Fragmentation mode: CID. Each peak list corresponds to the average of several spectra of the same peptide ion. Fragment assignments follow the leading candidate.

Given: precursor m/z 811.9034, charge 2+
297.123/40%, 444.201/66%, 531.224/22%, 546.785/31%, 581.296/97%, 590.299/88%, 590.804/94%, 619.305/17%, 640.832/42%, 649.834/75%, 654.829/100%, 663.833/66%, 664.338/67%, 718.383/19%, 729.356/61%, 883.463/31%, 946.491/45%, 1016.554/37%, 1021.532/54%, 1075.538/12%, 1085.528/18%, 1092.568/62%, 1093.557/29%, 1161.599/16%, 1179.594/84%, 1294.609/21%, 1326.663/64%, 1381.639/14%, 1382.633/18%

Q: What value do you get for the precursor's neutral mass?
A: 1621.792 Da. Working: subtract the proton mass 1.00728 from the m/z, then multiply by 2.

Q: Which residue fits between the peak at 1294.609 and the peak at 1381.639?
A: Gap: 87.030 | Match: serine (S) | Residue mass: 87.032

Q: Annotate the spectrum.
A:
- 297.123: y2
- 444.201: b5
- 531.224: y4
- 546.785: b11++
- 581.296: b12-H2O++
- 590.299: b12++
- 590.804: b12++ iso1
- 654.829: b13-H2O++
- 663.833: b13++
- 664.338: b13++ iso1
- 729.356: b14++
- 1021.532: b10
- 1075.538: b11-NH3
- 1092.568: b11
- 1093.557: b11 iso1
- 1161.599: b12-H2O
- 1179.594: b12
- 1294.609: y11
- 1326.663: b13
- 1381.639: y12
- 1382.633: y12 iso1

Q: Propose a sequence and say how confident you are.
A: AGLSDPNRPIASFMF (confidence 99%)

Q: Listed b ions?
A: b5, b10, b11, b12, b13 and b14.

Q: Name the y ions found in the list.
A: y2, y4, y11 and y12.

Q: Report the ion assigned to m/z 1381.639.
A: m/z 1381.639 is identified as y12, representing the last 12 residues (SDPNRPIASFMF), charge 1+.